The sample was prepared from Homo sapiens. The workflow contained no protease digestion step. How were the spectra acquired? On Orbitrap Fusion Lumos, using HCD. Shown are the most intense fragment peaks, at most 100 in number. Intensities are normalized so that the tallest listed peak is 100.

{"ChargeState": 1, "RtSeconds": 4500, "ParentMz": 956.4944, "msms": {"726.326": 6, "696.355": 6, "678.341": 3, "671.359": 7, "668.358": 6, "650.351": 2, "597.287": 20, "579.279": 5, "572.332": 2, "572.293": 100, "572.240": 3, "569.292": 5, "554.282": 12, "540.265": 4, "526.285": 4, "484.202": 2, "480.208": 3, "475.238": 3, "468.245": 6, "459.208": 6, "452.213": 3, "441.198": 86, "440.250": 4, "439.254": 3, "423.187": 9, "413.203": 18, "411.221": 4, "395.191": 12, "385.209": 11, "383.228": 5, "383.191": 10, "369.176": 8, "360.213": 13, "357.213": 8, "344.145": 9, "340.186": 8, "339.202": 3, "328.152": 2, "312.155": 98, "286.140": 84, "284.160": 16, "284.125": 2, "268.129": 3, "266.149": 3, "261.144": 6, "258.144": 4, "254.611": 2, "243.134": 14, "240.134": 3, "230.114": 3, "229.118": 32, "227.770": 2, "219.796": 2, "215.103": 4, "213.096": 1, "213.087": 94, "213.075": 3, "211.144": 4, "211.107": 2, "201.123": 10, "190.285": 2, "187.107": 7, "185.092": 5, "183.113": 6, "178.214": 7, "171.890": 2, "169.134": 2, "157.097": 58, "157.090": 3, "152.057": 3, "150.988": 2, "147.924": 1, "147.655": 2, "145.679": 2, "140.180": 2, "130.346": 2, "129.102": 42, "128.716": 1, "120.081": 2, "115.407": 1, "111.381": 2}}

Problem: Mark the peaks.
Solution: 572.293 is y5 | 312.155 is internal VPD | 441.198 is internal EVPD | 286.140 is b3 | 157.097 is b2 | 129.102 is a2 | 597.287 is b6 | 243.134 is y2-H2O | 360.213 is y3 | 554.282 is y5-H2O | 385.209 is b4 | 344.145 is internal DVE | 357.213 is a4 | 671.359 is y6 | 696.355 is b7 | 261.144 is y2 | 668.358 is a7 | 579.279 is b6-H2O | 569.292 is a6 | 411.221 is internal VPDV | 258.144 is a3 | 678.341 is b7-H2O | 475.238 is y4

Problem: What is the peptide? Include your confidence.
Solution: GVEVPDVEL, very high, 99%

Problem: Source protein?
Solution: Neuroblast differentiation-associated protein AHNAK (AHNAK, Q09666), residues 1890 to 1898.

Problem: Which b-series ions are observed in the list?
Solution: b2, b3, b4, b6 and b7.

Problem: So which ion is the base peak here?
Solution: The signal at m/z 572.293 corresponds to y5, namely the last 5 residues (PDVEL), charge 1+.